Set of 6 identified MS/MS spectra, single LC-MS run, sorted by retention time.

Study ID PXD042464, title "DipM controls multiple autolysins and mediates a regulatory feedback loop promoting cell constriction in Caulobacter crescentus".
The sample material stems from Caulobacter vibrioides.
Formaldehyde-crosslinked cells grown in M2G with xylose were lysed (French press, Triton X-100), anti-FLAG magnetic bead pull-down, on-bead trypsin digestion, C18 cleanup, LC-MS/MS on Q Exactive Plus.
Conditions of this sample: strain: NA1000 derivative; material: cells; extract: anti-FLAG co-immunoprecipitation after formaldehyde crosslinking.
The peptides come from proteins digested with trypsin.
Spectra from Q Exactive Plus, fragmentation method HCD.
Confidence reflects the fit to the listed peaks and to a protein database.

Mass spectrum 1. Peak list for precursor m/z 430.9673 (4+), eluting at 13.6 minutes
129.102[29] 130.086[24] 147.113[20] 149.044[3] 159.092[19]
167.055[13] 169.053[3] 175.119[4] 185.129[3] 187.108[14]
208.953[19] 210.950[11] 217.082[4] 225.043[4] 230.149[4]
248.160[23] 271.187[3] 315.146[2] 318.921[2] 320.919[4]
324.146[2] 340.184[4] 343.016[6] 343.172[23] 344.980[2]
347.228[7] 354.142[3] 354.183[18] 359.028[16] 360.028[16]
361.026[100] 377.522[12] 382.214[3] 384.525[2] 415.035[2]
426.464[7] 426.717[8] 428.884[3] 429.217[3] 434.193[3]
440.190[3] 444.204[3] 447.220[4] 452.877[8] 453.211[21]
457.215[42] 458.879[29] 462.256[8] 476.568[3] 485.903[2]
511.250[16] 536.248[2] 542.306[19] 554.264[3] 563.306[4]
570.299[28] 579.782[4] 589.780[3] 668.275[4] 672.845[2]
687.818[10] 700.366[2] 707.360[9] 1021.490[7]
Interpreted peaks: {"y1": 147.113, "y2": 248.160, "y3": 347.228, "y4": 462.256, "y5": 563.306, "y6": 700.366, "y9+++": 384.525, "b3": 343.172, "b4": 457.215, "b5": 570.299, "b6": 707.360, "b6++": 354.183, "b7++": 447.220, "b8": 1021.490, "b8++": 511.250, "b9++": 579.782, "b11++": 687.818, "b11+++": 458.879, "y1-H2O": 129.102, "y1-NH3": 130.086, "y2-H2O": 230.149, "b4-NH3": 440.190, "a4": 429.217, "a5": 542.306, "parent-H2O++++": 426.464, "internal TD": 217.082, "internal WQ": 315.146, "internal HW": 324.146, "internal HTD": 354.142, "internal HTDV": 453.211, "imm. W": 159.092, "parent-H2O++++ M+1": 426.717}
Matches:
#1 RADNIHWQHTDVTK [confident, 99%]
Taxon: Caulobacter vibrioides

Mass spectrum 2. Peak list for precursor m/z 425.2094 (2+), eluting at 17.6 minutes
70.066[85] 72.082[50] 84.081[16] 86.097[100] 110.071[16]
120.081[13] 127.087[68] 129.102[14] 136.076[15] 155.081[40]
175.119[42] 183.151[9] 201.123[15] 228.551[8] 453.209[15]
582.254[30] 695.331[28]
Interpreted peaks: {"y1": 175.119, "y3": 453.209, "y4": 582.254, "y5": 695.331, "b2": 155.081, "a2": 127.087, "imm. P": 70.066, "imm. L/I": 86.097, "imm. Y": 136.076}
Matches:
#1 GPLEYDR [confident, 99%]
Taxon: Caulobacter vibrioides

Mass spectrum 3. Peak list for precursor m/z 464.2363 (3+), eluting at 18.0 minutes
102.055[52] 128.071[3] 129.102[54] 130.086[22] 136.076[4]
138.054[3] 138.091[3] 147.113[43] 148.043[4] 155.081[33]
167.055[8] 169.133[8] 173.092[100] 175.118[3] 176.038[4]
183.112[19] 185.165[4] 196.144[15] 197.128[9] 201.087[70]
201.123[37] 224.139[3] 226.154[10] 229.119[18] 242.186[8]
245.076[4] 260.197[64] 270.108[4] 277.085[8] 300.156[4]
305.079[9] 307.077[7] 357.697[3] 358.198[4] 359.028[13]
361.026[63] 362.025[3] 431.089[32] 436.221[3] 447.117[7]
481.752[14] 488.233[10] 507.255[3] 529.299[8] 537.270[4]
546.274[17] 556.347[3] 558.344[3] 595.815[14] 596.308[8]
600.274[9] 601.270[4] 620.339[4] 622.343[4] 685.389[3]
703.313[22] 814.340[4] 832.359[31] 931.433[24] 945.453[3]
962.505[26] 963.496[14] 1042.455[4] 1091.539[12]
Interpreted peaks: {"y1": 147.113, "y2": 260.197, "y5": 529.299, "y6": 685.389, "y9": 962.505, "y9++": 481.752, "y10": 1091.539, "y10++": 546.274, "y11++": 595.815, "b2": 201.087, "b3": 300.156, "y1-H2O": 129.102, "y1-NH3": 130.086, "y2-H2O": 242.186, "y3-NH3": 358.198, "y10-H2O++": 537.270, "a2": 173.092, "internal PG": 155.081, "internal EV-CO": 201.123, "internal EV": 229.119, "internal PGD": 270.108, "imm. E": 102.055, "imm. Y": 136.076}
Matches:
#1 AEVEGGYRPGDLK [confident, 99%]
Taxon: Caulobacter vibrioides

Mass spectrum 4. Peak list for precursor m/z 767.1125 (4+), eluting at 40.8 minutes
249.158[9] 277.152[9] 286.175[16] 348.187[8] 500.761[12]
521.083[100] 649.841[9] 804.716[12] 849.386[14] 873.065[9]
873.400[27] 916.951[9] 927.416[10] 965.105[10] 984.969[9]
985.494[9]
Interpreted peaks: {"y9++": 500.761, "y12++": 649.841, "y18++": 984.969, "y23+++": 849.386, "y24+++": 873.065, "y25+++": 927.416, "y26+++": 965.105, "b3": 286.175, "y24+++ M+1": 873.400}
Matches:
#1 TALYAATEEM(ox)HDEAAFNALPEGDRLSAR [fairly confident, 90%]
Taxon: Caulobacter vibrioides

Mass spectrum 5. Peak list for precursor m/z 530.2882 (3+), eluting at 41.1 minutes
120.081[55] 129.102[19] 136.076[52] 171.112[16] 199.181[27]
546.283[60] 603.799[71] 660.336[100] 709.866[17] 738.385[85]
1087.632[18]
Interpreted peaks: {"y9++": 546.283, "y10++": 603.799, "y11++": 660.336, "y12++": 709.866, "y13++": 738.385, "b2": 171.112}
Matches:
#1 LGVLDSEVISMNRR [fairly confident, 90%]
Taxon: Caulobacter vibrioides

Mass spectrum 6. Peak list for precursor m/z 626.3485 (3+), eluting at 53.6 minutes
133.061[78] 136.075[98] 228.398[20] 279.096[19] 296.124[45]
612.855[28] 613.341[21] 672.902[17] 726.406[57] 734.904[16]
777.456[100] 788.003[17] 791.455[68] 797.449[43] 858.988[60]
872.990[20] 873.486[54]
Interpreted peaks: {"y1": 133.061, "y2": 296.124, "b6": 726.406, "b7": 797.449, "b11++": 612.855, "b13++": 734.904, "b14++": 791.455, "b15++": 872.990, "y2-NH3": 279.096, "imm. Y": 136.075}
Matches:
#1 VREEVLALTGRFPIYN [fairly confident, 90%]
Taxon: Caulobacter vibrioides